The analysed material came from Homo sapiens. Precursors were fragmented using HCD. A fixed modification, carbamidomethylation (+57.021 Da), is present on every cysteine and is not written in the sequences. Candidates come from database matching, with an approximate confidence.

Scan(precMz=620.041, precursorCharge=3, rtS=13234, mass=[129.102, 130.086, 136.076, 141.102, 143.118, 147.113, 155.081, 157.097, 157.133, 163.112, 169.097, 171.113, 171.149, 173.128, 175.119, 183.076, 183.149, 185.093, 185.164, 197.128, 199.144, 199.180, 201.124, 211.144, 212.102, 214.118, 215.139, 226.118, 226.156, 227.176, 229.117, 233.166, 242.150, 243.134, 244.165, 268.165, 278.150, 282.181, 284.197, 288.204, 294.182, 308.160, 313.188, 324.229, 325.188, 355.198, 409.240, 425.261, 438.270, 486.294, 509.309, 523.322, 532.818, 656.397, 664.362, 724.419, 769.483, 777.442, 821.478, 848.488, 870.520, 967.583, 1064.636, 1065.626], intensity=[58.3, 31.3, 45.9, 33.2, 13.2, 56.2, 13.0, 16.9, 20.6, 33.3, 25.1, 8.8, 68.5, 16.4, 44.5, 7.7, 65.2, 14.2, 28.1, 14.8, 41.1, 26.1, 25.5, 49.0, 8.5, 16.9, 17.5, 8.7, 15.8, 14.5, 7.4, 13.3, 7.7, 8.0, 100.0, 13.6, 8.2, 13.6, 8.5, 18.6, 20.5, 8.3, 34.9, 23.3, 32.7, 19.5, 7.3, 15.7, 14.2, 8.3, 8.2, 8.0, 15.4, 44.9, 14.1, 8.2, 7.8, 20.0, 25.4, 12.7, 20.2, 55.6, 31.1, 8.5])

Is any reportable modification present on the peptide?
No, there is none to report.

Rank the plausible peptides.
VVNPILASPPTLGLLEPK
How sure: 0.99
Close rivals: none

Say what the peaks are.
y1 (147.113) | y2 (244.165) | y4 (486.294) | y6 (656.397) | y7 (769.483) | y9 (967.583) | y10 (1064.636) | y10(2+) (532.818) | b2 (199.144) | b3 (313.188) | b5 (523.322) | y1-H2O (129.102) | y1-NH3 (130.086) | y2-H2O (226.156) | y3-H2O (355.198) | y16-H2O(2+) (821.478) | a2 (171.149) | int(LGL) (284.197) | int(PIL) (324.229) | int(NPI) (325.188) | int(NPIL) (438.270)

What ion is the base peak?
It is y2 at m/z 244.165: the last 2 residues (PK), charge 1+.